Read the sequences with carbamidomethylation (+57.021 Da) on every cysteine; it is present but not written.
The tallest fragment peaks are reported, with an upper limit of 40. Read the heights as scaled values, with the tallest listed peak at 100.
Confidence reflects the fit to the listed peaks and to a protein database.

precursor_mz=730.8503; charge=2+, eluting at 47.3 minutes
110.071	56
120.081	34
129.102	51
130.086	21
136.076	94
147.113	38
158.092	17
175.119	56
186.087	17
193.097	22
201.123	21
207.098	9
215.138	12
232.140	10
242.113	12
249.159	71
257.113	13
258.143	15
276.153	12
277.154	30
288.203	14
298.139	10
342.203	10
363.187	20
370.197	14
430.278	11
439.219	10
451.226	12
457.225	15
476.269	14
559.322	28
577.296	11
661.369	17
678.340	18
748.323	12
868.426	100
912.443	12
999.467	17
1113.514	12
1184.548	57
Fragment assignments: 175.119 is y1, 232.140 is y2, 430.278 is y4, 559.322 is y5, 868.426 is y8, 999.467 is y9, 1113.514 is y10, 1184.548 is y11, 277.154 is b2, 158.092 is y1-17, 249.159 is a2, 186.087 is internal-AN, 110.071 is imm(H), 136.076 is imm(Y)
Possible identities:
  YIANMHGDEVVGR (near certain, 99%)
PTMs: none
Formula: C62H97N19O20S
Cleavages seen: 8 of 12
Protein match: Carboxypeptidase N catalytic chain (A0A3Q0KU19)
Measured neutral mass: 1459.686 Da
Order not shown by the fragments: Y1-I2, H6-D8

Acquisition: Sampled organism(s): Schistosoma mansoni. Conditions of this sample: material: male head; time: adult, 45 days after mouse infection; sex: male. Digestion: trypsin.